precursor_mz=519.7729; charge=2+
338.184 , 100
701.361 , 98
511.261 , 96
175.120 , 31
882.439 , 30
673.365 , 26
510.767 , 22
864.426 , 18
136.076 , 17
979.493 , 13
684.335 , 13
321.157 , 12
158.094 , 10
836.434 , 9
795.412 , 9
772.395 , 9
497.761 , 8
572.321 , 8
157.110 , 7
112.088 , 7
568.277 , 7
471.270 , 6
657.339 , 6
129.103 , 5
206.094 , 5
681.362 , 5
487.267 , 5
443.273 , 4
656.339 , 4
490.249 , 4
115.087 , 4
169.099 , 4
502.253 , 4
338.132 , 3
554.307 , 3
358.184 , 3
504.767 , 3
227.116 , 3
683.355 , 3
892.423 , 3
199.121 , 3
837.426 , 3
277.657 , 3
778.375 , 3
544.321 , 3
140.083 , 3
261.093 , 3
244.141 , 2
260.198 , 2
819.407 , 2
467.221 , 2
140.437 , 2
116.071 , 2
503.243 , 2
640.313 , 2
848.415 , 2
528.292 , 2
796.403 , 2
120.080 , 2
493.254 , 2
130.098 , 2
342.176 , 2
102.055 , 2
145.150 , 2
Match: RSNLTEYR
P(correct): 99%
Modified residues: none
Elemental formula: C43H71N15O15
Theoretical neutral mass: 1037.5254 Da
Error: +5.6 ppm
Matched intensity: 83%
Bonds covered: 7 of 7
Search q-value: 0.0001
From protein: DNA gyrase subunit A (gyrA, A0A8S0Y1R4)
Annotated peaks: 175.120 is y1; 338.184 is y2; 467.221 is y3; 568.277 is y4; 681.362 is y5; 795.412 is y6; 882.439 is y7; 244.141 is b2; 358.184 is b3; 471.270 is b4; 572.321 is b5; 701.361 is b6; 864.426 is b7; 157.110 is y1-18; 158.094 is y1-17; 321.157 is y2-17; 778.375 is y6-17; 227.116 is b2-17; 554.307 is b5-18; 277.657 is b5-18^2+; 683.355 is b6-18; 684.335 is b6-17; 342.176 is b6-18^2+; 443.273 is a4; 544.321 is a5; 673.365 is a6; 836.434 is a7; 510.767 is prec-18^2+; 511.261 is prec-17^2+; 102.055 is E immonium; 112.088 is R-17 immonium; 136.076 is Y immonium

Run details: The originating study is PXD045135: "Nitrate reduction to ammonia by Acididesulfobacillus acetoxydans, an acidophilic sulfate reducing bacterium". The origin of the sample is Acididesulfobacillus acetoxydans. Peptides were produced with trypsin as the protease. Setup: Orbitrap Exploris 480, HCD.